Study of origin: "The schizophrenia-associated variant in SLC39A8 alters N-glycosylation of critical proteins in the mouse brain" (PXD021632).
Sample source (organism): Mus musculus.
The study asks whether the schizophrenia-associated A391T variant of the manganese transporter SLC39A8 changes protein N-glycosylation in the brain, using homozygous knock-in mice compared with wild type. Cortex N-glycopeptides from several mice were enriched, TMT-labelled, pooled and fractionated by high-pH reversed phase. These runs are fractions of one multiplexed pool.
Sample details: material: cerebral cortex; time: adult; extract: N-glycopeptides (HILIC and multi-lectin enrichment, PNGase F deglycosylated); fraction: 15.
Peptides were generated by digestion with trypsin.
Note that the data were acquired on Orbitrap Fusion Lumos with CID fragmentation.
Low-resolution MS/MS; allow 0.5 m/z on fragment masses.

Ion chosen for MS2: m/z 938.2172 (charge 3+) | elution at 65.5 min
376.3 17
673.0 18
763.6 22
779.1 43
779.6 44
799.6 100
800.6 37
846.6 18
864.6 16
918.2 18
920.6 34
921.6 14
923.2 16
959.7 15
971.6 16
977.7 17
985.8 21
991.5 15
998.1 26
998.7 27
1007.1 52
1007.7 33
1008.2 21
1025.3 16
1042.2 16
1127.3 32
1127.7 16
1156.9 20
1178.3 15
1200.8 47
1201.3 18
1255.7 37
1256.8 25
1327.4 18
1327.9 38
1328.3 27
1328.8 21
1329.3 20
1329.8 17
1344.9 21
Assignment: [TMT6plex]-N[Deamidated]LSFATIYDVLSTK[TMT6plex]PVLNK[TMT6plex] with an M+1 precursor [75%]
Observed mass: 2811.630 Da (M+1 peak)
Peaks accounted for: 376.3 is y1 | 673.0 is y8^2 | 763.6 is b5 | 779.1 is y10^2 | 799.6 is y5 | 800.6 is y5 isotope | 846.6 is b6-H2O | 864.6 is b6 | 918.2 is y12^2 | 959.7 is b7-H2O | 977.7 is b7 | 998.1 is b14-H2O^2 | 1007.1 is b14^2 | 1025.3 is y14^2 | 1156.9 is y6 | 1255.7 is b9 | 1256.8 is b9 isotope | 1344.9 is y8